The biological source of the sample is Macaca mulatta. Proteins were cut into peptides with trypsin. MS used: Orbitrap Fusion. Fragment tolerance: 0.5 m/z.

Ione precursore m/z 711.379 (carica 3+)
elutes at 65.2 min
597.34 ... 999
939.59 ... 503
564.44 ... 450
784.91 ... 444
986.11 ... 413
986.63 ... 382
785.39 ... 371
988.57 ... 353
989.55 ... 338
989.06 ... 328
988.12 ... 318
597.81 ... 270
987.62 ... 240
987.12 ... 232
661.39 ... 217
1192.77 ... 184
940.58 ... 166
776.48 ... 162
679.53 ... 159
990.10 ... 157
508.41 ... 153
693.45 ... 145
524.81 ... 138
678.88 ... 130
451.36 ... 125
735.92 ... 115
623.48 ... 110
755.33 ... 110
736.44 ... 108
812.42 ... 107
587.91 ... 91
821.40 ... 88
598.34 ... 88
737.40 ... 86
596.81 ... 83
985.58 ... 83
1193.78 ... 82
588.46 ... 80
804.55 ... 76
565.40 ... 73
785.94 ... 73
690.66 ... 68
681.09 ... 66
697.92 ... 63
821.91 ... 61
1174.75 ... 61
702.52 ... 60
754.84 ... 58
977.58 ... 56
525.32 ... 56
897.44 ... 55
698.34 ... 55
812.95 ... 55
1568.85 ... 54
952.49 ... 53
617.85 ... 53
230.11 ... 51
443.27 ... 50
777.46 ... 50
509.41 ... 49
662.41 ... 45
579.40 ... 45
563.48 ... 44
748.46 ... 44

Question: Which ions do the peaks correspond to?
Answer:
451.36 → y1
564.44 → y2
565.40 → y2 13C
588.46 → b7-H2O 2+
597.34 → b7 2+
661.39 → y3-H2O
678.88 → b8 2+
679.53 → y3
776.48 → y4
777.46 → y4 13C
784.91 → b10 2+
804.55 → b4-NH3
821.40 → b4
939.59 → y5
940.58 → y5 13C
1568.85 → b10

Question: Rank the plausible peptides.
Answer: [+304.2071]-C[+57.0215]SLRPC[+57.0215]DYPDIK[+304.2071]
Estimated probability: 99%